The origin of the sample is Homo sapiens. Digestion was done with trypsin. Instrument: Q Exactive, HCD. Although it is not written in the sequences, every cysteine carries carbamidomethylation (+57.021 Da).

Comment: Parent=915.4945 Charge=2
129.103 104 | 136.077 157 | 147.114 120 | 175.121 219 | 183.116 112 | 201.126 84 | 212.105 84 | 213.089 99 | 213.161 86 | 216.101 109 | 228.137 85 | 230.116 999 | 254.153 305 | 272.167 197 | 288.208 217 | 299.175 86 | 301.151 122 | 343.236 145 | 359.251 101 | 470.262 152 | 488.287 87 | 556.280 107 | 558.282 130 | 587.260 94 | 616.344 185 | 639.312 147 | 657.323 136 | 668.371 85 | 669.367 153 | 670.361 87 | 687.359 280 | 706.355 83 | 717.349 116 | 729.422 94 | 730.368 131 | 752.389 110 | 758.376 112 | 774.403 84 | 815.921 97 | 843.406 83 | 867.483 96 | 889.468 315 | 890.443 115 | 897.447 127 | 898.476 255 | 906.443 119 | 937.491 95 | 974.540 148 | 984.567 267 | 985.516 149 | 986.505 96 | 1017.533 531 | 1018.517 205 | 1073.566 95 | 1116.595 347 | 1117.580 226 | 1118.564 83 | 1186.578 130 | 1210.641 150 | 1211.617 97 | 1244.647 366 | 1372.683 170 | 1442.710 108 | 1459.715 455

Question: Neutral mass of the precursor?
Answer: Using (m/z − 1.00728) × 2, the mass is 1828.974 Da.

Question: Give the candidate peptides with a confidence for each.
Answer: LSAVSQQVQCIQEALR (99%)

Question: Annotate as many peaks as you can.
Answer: 175.121 -> y1 | 183.116 -> b2-H2O | 201.126 -> b2 | 254.153 -> b3-H2O | 272.167 -> b3 | 288.208 -> y2 | 488.287 -> y4 | 616.344 -> y5 | 729.422 -> y6 | 730.368 -> y12++ | 889.468 -> y7 | 1017.533 -> y8 | 1116.595 -> y9 | 1244.647 -> y10 | 1372.683 -> y11 | 1442.710 -> y12-NH3 | 1459.715 -> y12

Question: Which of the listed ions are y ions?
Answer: y1, y2, y4, y5, y6, y7, y8, y9, y10, y11 and y12.